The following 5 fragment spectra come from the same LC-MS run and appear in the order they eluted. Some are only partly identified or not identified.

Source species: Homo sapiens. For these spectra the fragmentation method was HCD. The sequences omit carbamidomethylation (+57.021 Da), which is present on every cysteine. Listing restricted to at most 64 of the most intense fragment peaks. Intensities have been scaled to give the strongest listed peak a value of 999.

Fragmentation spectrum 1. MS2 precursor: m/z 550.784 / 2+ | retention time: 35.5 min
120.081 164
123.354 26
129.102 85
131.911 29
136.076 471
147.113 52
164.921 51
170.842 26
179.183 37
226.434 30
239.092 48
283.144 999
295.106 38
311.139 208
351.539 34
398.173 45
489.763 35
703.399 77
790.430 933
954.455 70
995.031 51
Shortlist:
1. FYSKQYHK (about even, 40%)
2. YFSEADKIK (less likely, 20%)
Interpreted peaks (top candidate):
120.081 164 immonium F
123.354 26 n/a
129.102 85 y1-H2O
131.911 29 n/a
136.076 471 immonium Y
147.113 52 y1
164.921 51 n/a
170.842 26 n/a
179.183 37 n/a
226.434 30 n/a
239.092 48 n/a
283.144 999 a2
295.106 38 n/a
311.139 208 b2
351.539 34 n/a
398.173 45 b3
489.763 35 n/a
703.399 77 y5
790.430 933 y6
954.455 70 b7
995.031 51 n/a

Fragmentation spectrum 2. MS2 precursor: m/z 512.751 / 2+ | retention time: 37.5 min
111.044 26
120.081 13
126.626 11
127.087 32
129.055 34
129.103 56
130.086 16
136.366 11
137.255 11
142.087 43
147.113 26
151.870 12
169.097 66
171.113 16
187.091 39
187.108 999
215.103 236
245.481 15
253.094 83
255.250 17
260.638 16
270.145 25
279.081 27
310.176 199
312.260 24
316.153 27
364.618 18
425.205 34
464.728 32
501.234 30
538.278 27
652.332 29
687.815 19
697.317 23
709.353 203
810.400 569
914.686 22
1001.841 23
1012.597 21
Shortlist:
1. DVTGNLDYK (almost certain, 99%)
Modified residues: none
Interpreted peaks:
111.044 26 n/a
120.081 13 n/a
126.626 11 n/a
127.087 32 n/a
129.055 34 n/a
129.103 56 y1-H2O
130.086 16 y1-NH3
136.366 11 n/a
137.255 11 n/a
142.087 43 n/a
147.113 26 y1
151.870 12 n/a
169.097 66 n/a
171.113 16 n/a
187.091 39 n/a
187.108 999 a2
215.103 236 b2
245.481 15 n/a
253.094 83 n/a
255.250 17 n/a
260.638 16 y4-H2O(2+)
270.145 25 n/a
279.081 27 n/a
310.176 199 y2
312.260 24 n/a
316.153 27 b3
364.618 18 n/a
425.205 34 y3
464.728 32 n/a
501.234 30 n/a
538.278 27 n/a
652.332 29 y5
687.815 19 n/a
697.317 23 b7-H2O
709.353 203 y6
810.400 569 y7
914.686 22 n/a
1001.841 23 n/a
1012.597 21 n/a

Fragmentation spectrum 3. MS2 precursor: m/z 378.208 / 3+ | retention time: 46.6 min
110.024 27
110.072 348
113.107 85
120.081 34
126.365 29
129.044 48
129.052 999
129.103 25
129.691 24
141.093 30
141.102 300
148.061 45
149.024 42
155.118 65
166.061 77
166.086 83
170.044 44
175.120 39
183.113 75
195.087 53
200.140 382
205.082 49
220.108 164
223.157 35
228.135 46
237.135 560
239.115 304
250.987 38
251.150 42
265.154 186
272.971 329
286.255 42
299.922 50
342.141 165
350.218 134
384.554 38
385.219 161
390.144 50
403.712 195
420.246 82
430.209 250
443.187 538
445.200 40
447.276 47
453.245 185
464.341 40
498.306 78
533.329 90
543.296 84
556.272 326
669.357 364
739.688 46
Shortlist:
1. NLVHIITHGE (almost certain, 99%)
Modified residues: none
Interpreted peaks:
110.024 27 n/a
110.072 348 immonium H
113.107 85 n/a
120.081 34 n/a
126.365 29 n/a
129.044 48 n/a
129.052 999 n/a
129.103 25 n/a
129.691 24 n/a
141.093 30 n/a
141.102 300 n/a
148.061 45 y1
149.024 42 n/a
155.118 65 n/a
166.061 77 n/a
166.086 83 n/a
170.044 44 n/a
175.120 39 n/a
183.113 75 n/a
195.087 53 n/a
200.140 382 a2
205.082 49 y2
220.108 164 n/a
223.157 35 n/a
228.135 46 b2
237.135 560 n/a
239.115 304 n/a
250.987 38 n/a
251.150 42 n/a
265.154 186 n/a
272.971 329 n/a
286.255 42 n/a
299.922 50 n/a
342.141 165 y3
350.218 134 LVH internal
384.554 38 n/a
385.219 161 n/a
390.144 50 n/a
403.712 195 y7(2+)
420.246 82 n/a
430.209 250 n/a
443.187 538 y4
445.200 40 n/a
447.276 47 n/a
453.245 185 y8(2+)
464.341 40 n/a
498.306 78 n/a
533.329 90 n/a
543.296 84 n/a
556.272 326 y5
669.357 364 y6
739.688 46 n/a

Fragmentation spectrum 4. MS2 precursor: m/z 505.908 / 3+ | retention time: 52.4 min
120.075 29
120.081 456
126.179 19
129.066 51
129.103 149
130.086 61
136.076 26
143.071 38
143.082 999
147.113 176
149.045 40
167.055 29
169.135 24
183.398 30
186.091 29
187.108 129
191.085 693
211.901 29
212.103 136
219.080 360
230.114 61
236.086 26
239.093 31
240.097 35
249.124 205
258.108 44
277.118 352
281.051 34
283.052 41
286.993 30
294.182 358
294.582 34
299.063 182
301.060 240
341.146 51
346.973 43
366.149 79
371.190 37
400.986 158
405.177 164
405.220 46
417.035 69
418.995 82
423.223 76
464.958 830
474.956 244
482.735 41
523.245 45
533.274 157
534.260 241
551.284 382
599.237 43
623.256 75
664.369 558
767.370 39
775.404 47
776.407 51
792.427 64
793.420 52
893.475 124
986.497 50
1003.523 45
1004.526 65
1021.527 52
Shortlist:
1. SMFEQTQIQEFK (almost certain, 99%)
Modified residues: none
Interpreted peaks:
120.075 29 n/a
120.081 456 immonium F
126.179 19 n/a
129.066 51 n/a
129.103 149 y1-H2O
130.086 61 y1-NH3
136.076 26 n/a
143.071 38 n/a
143.082 999 n/a
147.113 176 y1
149.045 40 n/a
167.055 29 n/a
169.135 24 n/a
183.398 30 n/a
186.091 29 n/a
187.108 129 n/a
191.085 693 a2
211.901 29 n/a
212.103 136 QT-H2O internal
219.080 360 b2
230.114 61 QT internal
236.086 26 n/a
239.093 31 n/a
240.097 35 EQ-H2O internal
249.124 205 FE-CO internal
258.108 44 EQ internal
277.118 352 FE internal
281.051 34 n/a
283.052 41 n/a
286.993 30 n/a
294.182 358 y2
294.582 34 n/a
299.063 182 n/a
301.060 240 n/a
341.146 51 n/a
346.973 43 n/a
366.149 79 b3
371.190 37 n/a
400.986 158 n/a
405.177 164 FEQ internal
405.220 46 n/a
417.035 69 n/a
418.995 82 n/a
423.223 76 y3
464.958 830 n/a
474.956 244 n/a
482.735 41 n/a
523.245 45 n/a
533.274 157 y4-H2O
534.260 241 y4-NH3
551.284 382 y4
599.237 43 n/a
623.256 75 b5
664.369 558 y5
767.370 39 n/a
775.404 47 y6-NH3
776.407 51 n/a
792.427 64 y6
793.420 52 n/a
893.475 124 y7
986.497 50 n/a
1003.523 45 y8-H2O
1004.526 65 n/a
1021.527 52 y8

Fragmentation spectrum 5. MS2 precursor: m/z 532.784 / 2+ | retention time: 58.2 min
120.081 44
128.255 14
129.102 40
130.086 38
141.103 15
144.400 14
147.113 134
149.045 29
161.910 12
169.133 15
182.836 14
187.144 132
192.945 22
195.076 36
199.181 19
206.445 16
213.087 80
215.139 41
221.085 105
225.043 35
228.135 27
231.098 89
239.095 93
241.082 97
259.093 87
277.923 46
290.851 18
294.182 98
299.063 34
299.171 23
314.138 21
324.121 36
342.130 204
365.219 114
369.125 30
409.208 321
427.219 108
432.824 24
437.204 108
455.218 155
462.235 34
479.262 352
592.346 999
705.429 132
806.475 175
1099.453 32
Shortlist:
1. EETILNAFK (almost certain, 99%)
Modified residues: none
Interpreted peaks:
120.081 44 immonium F
128.255 14 n/a
129.102 40 y1-H2O
130.086 38 y1-NH3
141.103 15 n/a
144.400 14 n/a
147.113 134 y1
149.045 29 n/a
161.910 12 n/a
169.133 15 n/a
182.836 14 n/a
187.144 132 TI-CO internal
192.945 22 n/a
195.076 36 n/a
199.181 19 n/a
206.445 16 n/a
213.087 80 n/a
215.139 41 TI internal
221.085 105 n/a
225.043 35 n/a
228.135 27 LN internal
231.098 89 a2
239.095 93 n/a
241.082 97 b2-H2O
259.093 87 b2
277.923 46 n/a
290.851 18 n/a
294.182 98 y2
299.063 34 n/a
299.171 23 LNA internal
314.138 21 n/a
324.121 36 n/a
342.130 204 b3-H2O
365.219 114 y3
369.125 30 n/a
409.208 321 n/a
427.219 108 n/a
432.824 24 n/a
437.204 108 n/a
455.218 155 b4-H2O
462.235 34 y4-NH3
479.262 352 y4
592.346 999 y5
705.429 132 y6
806.475 175 y7
1099.453 32 n/a